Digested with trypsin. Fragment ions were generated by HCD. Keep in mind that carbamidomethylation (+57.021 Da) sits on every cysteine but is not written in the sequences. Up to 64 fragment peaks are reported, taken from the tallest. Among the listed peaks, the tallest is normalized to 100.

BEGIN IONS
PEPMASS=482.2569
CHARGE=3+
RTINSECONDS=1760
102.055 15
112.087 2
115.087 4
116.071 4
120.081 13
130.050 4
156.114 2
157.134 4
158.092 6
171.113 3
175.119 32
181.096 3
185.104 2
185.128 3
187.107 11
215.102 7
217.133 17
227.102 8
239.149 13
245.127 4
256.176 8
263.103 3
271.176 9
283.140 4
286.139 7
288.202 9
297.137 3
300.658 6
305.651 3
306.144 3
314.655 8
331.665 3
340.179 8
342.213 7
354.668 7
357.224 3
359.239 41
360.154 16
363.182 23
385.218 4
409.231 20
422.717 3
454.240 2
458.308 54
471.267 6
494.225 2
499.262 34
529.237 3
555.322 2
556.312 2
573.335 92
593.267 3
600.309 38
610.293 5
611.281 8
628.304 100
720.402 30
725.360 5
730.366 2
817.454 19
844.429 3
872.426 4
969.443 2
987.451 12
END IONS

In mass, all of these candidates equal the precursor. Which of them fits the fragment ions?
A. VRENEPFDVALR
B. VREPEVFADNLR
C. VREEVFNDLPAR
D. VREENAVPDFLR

VRENEPFDVALR (A). Matched b and y ions stand at 18 for A, 4 for B, 4 for C and 8 for D.

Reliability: 0.99
Peak labels: imm E 102.055, imm R-NH3 112.087, b2-NH3++ 120.081, internal-AL-CO 157.134, y1-NH3 158.092, internal-VA 171.113, y1 175.119, internal-AL 185.128, internal-DV-CO 187.107, internal-DV 215.102, internal-PF-CO 217.133, internal-EP 227.102, b2-NH3 239.149, internal-PF 245.127, b2 256.176, internal-FD 263.103, y2-NH3 271.176, internal-DVA 286.139, y2 288.202, b5-H2O++ 305.651, b5-NH3++ 306.144, b5++ 314.655, y3-NH3 342.213, b6-NH3++ 354.668, a3 357.224, y3 359.239, internal-PFD 360.154, b6++ 363.182, b3 385.218, y7++ 409.231, y4 458.308, a4 471.267, b8++ 494.225, b4 499.262, internal-RENE 529.237, y5-H2O 555.322, y5-NH3 556.312, y5 573.335, a5 600.309, b5-H2O 610.293, b5-NH3 611.281, b5 628.304, y6 720.402, b6 725.360, y7 817.454, a7 844.429, b7 872.426, b8-H2O 969.443, b8 987.451